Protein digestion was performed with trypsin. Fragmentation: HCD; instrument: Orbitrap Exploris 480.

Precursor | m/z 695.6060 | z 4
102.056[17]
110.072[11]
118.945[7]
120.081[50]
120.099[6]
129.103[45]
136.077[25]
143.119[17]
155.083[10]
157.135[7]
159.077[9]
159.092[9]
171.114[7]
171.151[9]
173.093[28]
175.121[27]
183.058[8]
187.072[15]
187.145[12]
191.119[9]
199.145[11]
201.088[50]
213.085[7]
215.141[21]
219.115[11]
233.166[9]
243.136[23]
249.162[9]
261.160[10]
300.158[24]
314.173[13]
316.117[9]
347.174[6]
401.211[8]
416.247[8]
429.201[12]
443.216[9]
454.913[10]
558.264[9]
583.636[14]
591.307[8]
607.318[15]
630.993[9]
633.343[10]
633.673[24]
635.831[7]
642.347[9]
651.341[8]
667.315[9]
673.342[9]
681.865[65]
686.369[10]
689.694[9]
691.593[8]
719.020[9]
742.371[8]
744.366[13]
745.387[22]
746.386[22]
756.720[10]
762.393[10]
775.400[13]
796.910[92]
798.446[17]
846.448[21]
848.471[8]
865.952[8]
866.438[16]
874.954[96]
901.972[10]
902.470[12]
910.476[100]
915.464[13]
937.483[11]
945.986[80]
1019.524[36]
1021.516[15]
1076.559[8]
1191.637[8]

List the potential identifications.
AELEGELFAAGVTEPHLTEERPLDR
Conf.: confident

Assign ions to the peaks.
175.121  y1
633.343  y10(2+)
681.865  y11(2+)
454.913  y11(3+)
746.386  y12(2+)
796.910  y13(2+)
846.448  y14(2+)
874.954  y15(2+)
583.636  y15(3+)
910.476  y16(2+)
607.318  y16(3+)
945.986  y17(2+)
630.993  y17(3+)
1019.524  y18(2+)
201.088  b2
314.173  b3
443.216  b4
742.371  b7
673.342  y11-NH3(2+)
865.952  y15-H2O(2+)
866.438  y15-NH3(2+)
901.972  y16-NH3(2+)
937.483  y17-NH3(2+)
173.093  a2
159.077  internal-EG-CO
187.072  internal-EG
187.145  internal-LT-CO
191.119  internal-FA-CO
215.141  internal-LT
219.115  internal-FA
233.166  internal-LF-CO
243.136  internal-EL
261.160  internal-LF
300.158  internal-LEG
316.117  internal-EGE
347.174  internal-FAAG
429.201  internal-ELEG
102.056  Imm-E
110.072  Imm-H
120.081  Imm-F
902.470  y16-NH3(2+) isotope

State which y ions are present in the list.
y1, y10, y11, y12, y13, y14, y15, y16, y17 and y18.